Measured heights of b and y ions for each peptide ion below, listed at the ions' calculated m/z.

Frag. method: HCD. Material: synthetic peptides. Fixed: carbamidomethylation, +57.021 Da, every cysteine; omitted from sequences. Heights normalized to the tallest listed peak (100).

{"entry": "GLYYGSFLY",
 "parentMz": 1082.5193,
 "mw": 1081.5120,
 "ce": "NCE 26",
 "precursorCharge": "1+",
 "mzs": [171.113, 182.081, 295.165, 334.176, 442.234, 497.239, 529.266, 554.261, 586.287, 641.293, 749.350, 788.361, 901.445, 912.414],
 "intensities": [2, 2, 30, 69, 8, 17, 6, 24, 13, 46, 58, 100, 78, 30],
 "assignment": ["b2", "y1", "y2", "b3", "y3", "b4", "y4", "b5", "y5", "b6", "y6", "b7", "b8", "y7"]}

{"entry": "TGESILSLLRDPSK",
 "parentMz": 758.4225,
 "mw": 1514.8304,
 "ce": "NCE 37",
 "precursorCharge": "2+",
 "mzs": [147.113, 159.076, 234.145, 288.119, 331.198, 375.151, 446.225, 488.235, 514.809, 571.351, 601.319, 602.326, 614.867, 707.899, 715.410, 828.494, 915.526, 1028.610, 1070.620, 1141.694, 1185.647, 1228.726, 1357.769, 1369.732, 1414.790],
 "intensities": [21, 45, 26, 37, 65, 37, 8, 8, 2, 1, 1, 16, 3, 1, 24, 23, 99, 100, 5, 17, 32, 20, 2, 2, 1],
 "assignment": ["y1", "b2", "y2", "b3", "y3", "b4", "y4", "b5", "y9^2+", "y10^2+", "b6", "y5", "y11^2+", "y13^2+", "y6", "y7", "y8", "y9", "b10", "y10", "b11", "y11", "y12", "b13", "y13"]}

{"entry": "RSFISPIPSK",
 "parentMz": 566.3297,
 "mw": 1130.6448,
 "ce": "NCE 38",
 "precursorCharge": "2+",
 "mzs": [147.113, 234.145, 296.166, 331.198, 391.209, 504.293, 591.325, 688.378, 801.462],
 "intensities": [54, 68, 5, 100, 8, 14, 64, 21, 69],
 "assignment": ["y1", "y2", "b5^2+", "y3", "b3", "b4", "b5", "b6", "b7"]}

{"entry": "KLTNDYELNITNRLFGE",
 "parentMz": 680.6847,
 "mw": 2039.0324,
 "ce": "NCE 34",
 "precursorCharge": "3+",
 "mzs": [148.060, 205.082, 242.186, 311.171, 343.234, 352.150, 368.187, 418.717, 432.709, 457.277, 465.234, 572.304, 602.814, 621.336, 653.338, 735.378, 788.410, 792.389, 836.426, 844.952, 864.410, 918.486, 949.510, 977.494, 1063.553, 1091.537, 1176.637, 1204.621],
 "intensities": [32, 42, 6, 1, 5, 9, 1, 3, 4, 4, 2, 21, 2, 6, 2, 45, 15, 4, 100, 6, 39, 4, 20, 16, 15, 18, 2, 1],
 "assignment": ["y1", "y2", "b2", "y5^2+", "b3", "y3", "b6^2+", "y7^2+", "b7^2+", "b4", "y4", "b5", "b10^2+", "y5", "b11^2+", "y6", "b13^2+", "y13^2+", "y7", "b14^2+", "b7", "b15^2+", "y8", "b8", "y9", "b9", "y10", "b10"]}

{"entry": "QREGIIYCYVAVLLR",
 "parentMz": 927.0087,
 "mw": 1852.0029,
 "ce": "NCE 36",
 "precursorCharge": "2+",
 "mzs": [175.119, 285.167, 288.203, 401.287, 414.210, 430.735, 500.355, 510.750, 571.393, 584.315, 592.282, 641.816, 670.461, 677.335, 697.399, 833.524, 860.462, 862.979, 993.555, 1020.493, 1156.618, 1183.556, 1269.702, 1282.625, 1353.662, 1382.786, 1439.808, 1452.730, 1568.850, 1678.899],
 "intensities": [100, 22, 17, 15, 10, 2, 6, 15, 15, 9, 16, 9, 11, 9, 15, 20, 16, 3, 34, 15, 58, 18, 38, 3, 13, 3, 16, 10, 18, 3],
 "assignment": ["y1", "b2", "y2", "y3", "b3", "b7^2+", "y4", "b8^2+", "y5", "b5", "b9^2+", "b10^2+", "y6", "b11^2+", "b6", "y7", "b7", "y14^2+", "y8", "b8", "y9", "b9", "y10", "b10", "b11", "y11", "y12", "b12", "y13", "b14"]}

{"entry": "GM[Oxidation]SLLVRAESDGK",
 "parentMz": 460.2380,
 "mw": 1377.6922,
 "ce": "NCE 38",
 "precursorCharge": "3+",
 "mzs": [147.113, 204.134, 205.064, 319.161, 406.193, 431.225, 487.767, 544.309, 587.825, 606.273, 762.374, 861.442, 974.527],
 "intensities": [40, 100, 19, 5, 10, 21, 29, 4, 17, 4, 6, 12, 21],
 "assignment": ["y1", "y2", "b2", "y3", "y4", "y8^2+", "y9^2+", "y10^2+", "y11^2+", "y6", "y7", "y8", "y9"]}

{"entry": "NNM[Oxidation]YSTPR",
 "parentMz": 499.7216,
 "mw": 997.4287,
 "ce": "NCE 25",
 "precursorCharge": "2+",
 "mzs": [175.119, 229.093, 272.172, 373.219, 376.129, 385.679, 442.700, 460.251, 539.192, 623.315, 626.224, 770.350],
 "intensities": [8, 33, 54, 31, 40, 27, 30, 80, 8, 100, 2, 52],
 "assignment": ["y1", "b2", "y2", "y3", "b3", "y6^2+", "y7^2+", "y4", "b4", "y5", "b5", "y6"]}

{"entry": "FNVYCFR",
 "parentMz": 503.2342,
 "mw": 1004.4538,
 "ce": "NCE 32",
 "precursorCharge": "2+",
 "mzs": [175.119, 262.119, 322.187, 323.144, 361.187, 482.218, 645.281, 744.350, 858.393],
 "intensities": [16, 78, 11, 2, 6, 60, 100, 76, 32],
 "assignment": ["y1", "b2", "y2", "y4^2+", "b3", "y3", "y4", "y5", "y6"]}

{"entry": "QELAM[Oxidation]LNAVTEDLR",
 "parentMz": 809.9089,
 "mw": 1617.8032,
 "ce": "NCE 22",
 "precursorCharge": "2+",
 "mzs": [175.119, 258.108, 288.203, 371.193, 403.230, 442.230, 532.273, 589.298, 624.816, 633.320, 681.358, 702.349, 732.389, 745.880, 803.426, 816.392, 887.429, 917.469, 986.498, 1030.553, 1087.545, 1177.588, 1216.588, 1248.625, 1331.615, 1361.709, 1444.699],
 "intensities": [14, 44, 43, 35, 20, 19, 20, 25, 21, 100, 35, 19, 52, 5, 53, 8, 7, 84, 15, 56, 3, 37, 2, 38, 8, 27, 2],
 "assignment": ["y1", "b2", "y2", "b3", "y3", "b4", "y4", "y10^2+", "y11^2+", "y5", "y12^2+", "b6", "y6", "y13^2+", "y7", "b7", "b8", "y8", "b9", "y9", "b10", "y10", "b11", "y11", "b12", "y12", "b13"]}

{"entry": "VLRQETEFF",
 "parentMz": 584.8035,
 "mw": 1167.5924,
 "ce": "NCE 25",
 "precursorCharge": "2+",
 "mzs": [166.086, 213.160, 313.155, 364.208, 369.261, 428.730, 502.264, 626.362, 727.410, 856.452, 956.447, 1003.521, 1069.531],
 "intensities": [54, 2, 43, 2, 4, 14, 14, 8, 11, 100, 7, 53, 2],
 "assignment": ["y1", "b2", "y2", "b6^2+", "b3", "b7^2+", "b8^2+", "b5", "b6", "b7", "y7", "b8", "y8"]}